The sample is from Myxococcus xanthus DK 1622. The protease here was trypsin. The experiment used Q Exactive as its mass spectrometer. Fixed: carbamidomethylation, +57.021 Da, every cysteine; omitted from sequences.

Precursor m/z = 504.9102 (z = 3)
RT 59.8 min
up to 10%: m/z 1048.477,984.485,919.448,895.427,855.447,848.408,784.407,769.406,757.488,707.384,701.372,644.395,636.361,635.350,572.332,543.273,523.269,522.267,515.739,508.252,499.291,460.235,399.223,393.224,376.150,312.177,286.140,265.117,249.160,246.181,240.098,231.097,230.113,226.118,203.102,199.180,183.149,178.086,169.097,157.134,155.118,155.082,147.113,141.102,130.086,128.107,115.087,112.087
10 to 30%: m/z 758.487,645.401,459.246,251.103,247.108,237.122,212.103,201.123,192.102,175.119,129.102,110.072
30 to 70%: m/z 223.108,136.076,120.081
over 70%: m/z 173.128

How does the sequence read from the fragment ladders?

The precursor is at m/z 504.9102, its charge is 3+, and its neutral mass is 1511.709 Da.

y series (read from the C-terminus; start 19.018, water plus a proton):
y1 175.119: +156.101 = R
y2 312.177: +137.058 = H
y3 459.246: +147.069 = F
y4 572.332: +113.086 = L/I
y5 701.372: +129.040 = E
y6 848.408: +147.036 = M(+15.99)
y7 919.448: +71.040 = A
y8 1048.477: +129.029 = E
Final y -> MH+: 464.24 = unidentified residues

Reading, N- to C-terminus: [464.24 Da]EAM(ox)ELFHR (unresolved stretches are given as masses). L = Leu or Ile.

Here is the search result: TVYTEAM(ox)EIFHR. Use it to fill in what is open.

464.24 = TVYT (calculated 464.227)
Calculated mass 1511.708 Da; observed 1511.709 Da.

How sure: 0.99
Peak annotations: 110.072 is imm. H, 112.087 is imm. R-NH3, 120.081 is imm. F, 136.076 is imm. Y, 173.128 is a2, 175.119 is y1, 201.123 is b2, 203.102 is internal TE-CO, 231.097 is internal TE, 237.122 is internal YT-CO, 247.108 is internal YT-H2O, 265.117 is internal YT, 312.177 is y2, 459.246 is y3, 515.739 is y8-H2O++, 572.332 is y4, 701.372 is y5, 784.407 is y6-CH4SO, 848.408 is y6, 855.447 is y7-CH4SO, 919.448 is y7, 984.485 is y8-CH4SO, 1048.477 is y8